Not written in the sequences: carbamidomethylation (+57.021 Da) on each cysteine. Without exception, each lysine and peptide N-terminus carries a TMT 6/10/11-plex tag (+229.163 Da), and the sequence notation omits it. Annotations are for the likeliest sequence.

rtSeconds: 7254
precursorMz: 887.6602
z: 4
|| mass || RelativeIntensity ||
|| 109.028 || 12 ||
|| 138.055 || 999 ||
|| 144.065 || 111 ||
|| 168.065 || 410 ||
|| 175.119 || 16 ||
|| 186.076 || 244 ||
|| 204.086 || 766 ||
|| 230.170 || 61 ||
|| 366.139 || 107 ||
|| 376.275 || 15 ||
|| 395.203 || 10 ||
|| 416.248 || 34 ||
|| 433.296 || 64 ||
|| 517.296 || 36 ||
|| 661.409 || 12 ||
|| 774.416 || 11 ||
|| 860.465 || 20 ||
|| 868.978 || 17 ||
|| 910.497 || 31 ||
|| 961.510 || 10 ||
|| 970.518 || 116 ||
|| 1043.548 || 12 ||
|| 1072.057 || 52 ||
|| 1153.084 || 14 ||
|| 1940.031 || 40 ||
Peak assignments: 175.119 (y_1) | 395.203 (y_3) | 416.248 (b_1) | 517.296 (b_2) | 910.497 (b_6-H2O) | 138.055 (oxonium HexNAc fragment) | 144.065 (oxonium HexNAc fragment) | 168.065 (oxonium HexNAc-2H2O) | 186.076 (oxonium HexNAc-H2O) | 204.086 (oxonium HexNAc) | 366.139 (oxonium HexHexNAc) | 868.978 (Y0²⁺) | 970.518 (Y1²⁺) | 1043.548 (Y1+Fuc²⁺) | 1072.057 (Y2²⁺) | 1153.084 (Y3²⁺) | 1940.031 (Y1) | 230.170 (cleaved tag)
Potential peptides: {"WTPLN[Glycan:HexNAc5Hex4Fuc1]SSTIIGYR with an M+1 precursor": "good"}
Formula: C147[13C]4H241N24[15N]O71
Theoretical neutral mass: 3545.6121 Da
Intensity explained: 96%
Cleavages seen: 4 of 12
Protein's organism: Mus musculus
Order not shown by the fragments: P3-I10, G11-Y12

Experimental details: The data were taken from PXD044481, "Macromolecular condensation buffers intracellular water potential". Sample source (organism): Mus musculus. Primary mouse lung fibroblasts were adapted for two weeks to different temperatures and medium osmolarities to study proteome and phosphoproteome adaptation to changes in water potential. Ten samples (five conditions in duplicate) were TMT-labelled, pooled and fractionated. Sample conditions: material: primary lung fibroblasts; tmt channels: control, hypoosmotic, hyperosmotic, low temperature, high temperature (duplicates) mixed in one run. The sample was digested using trypsin. Which instrument and fragmentation? Q Exactive and HCD.